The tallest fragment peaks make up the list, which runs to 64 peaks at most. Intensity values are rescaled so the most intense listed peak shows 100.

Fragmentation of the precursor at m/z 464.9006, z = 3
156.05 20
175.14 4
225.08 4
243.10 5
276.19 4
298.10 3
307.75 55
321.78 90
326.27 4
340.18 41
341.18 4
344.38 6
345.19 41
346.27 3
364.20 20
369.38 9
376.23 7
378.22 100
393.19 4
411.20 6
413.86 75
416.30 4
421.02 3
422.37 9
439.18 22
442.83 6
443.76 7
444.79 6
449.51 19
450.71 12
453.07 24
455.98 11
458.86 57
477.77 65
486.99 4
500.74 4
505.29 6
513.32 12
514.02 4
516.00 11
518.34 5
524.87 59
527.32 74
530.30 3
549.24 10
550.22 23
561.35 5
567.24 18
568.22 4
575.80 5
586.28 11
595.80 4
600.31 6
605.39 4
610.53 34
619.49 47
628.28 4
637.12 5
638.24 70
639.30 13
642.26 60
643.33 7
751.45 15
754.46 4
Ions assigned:
ion	m/z
y_1	156.05
y_2	243.10
y_3	340.18
y_4	439.18
y_5	567.24
y_6	638.24
y_7	751.45
y_7^2	376.23
y_9^2	524.87
b_1	345.19
b_2	505.29
b_3	642.26
b_3^2	321.78
b_4^2	378.22
b_5^2	413.86
b_6^2	477.77
b_7^2	527.32
b_8^2	575.80
b_9^2	619.49
y_2-H2O	225.08
y_5-H2O	549.24
y_5-NH3	550.22
p-H2O^3	458.86
y_5 iso1	568.22
y_6 iso1	639.30
b_3 iso1	643.33
Top hit: [TMT6plex]-DC[Carbamidomethyl]HLAQVPSH, probability 99%
Modified residues: a TMT 6/10/11-plex tag on the N-terminus and carbamidomethylation on C2 | Formula: C56[13C]4H94N17[15N]O18S | Matched intensity: 73% | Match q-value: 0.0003 | Protein match: Serotransferrin (TF, P02787) | Species: Homo sapiens | Precursor neutral mass: 1391.680 Da | Specificity: one end was not made by the enzyme | Residues the ladder does not order: none

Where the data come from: Origin (species): Homo sapiens. Recorded for this sample: material: bronchoalveolar lavage fluid supernatant; mixed groups: active TB pretreatment and end of treatment in one TMT set; extract: albumin and IgG depleted, C18 StageTip fractionated peptides; fraction: fraction 3. The enzyme used for digestion was trypsin. Spectra from Orbitrap Fusion Lumos, fragmentation method CID. MS2 resolution: low (0.5 m/z tolerance).